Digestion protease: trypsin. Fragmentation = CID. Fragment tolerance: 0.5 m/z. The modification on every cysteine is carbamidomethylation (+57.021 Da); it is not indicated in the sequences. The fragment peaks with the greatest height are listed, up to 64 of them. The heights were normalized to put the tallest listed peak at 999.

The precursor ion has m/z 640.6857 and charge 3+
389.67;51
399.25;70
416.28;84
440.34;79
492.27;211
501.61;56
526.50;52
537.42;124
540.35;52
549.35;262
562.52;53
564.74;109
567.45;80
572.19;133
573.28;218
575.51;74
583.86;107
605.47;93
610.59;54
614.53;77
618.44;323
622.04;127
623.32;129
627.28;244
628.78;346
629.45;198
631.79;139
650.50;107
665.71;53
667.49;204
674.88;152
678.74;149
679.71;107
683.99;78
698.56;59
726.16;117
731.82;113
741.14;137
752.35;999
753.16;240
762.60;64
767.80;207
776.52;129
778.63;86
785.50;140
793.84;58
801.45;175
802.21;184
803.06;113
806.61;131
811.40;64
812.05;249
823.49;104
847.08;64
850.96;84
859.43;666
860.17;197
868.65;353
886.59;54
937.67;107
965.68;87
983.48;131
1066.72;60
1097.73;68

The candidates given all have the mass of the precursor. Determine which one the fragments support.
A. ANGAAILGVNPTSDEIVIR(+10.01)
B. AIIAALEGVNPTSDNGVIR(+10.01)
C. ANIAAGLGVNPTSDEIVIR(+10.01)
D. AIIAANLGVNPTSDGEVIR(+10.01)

D. The b and y ions that match come to 2 for A, 6 for B, 3 for C and 18 for D.

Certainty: 99%
Peaks accounted for:
ion	m/z
y_4	526.50
y_6	698.56
y_7	785.50
y_8	886.59
y_9	983.48
y_9^2+	492.27
y_10	1097.73
y_10^2+	549.35
y_12^2+	627.28
y_13^2+	683.99
y_14^2+	741.14
y_15^2+	776.52
b_5	440.34
b_7	667.49
b_9	823.49
b_10	937.67
b_16^2+	762.60
y_10-18^2+	540.35
y_12-18^2+	618.44
b_6-17	537.42
b_7-17	650.50
y_16^2+ or b_17^2+	812.05
b_18-18^2+ or y_17-18^2+	859.43
y_17^2+ or b_18^2+	868.65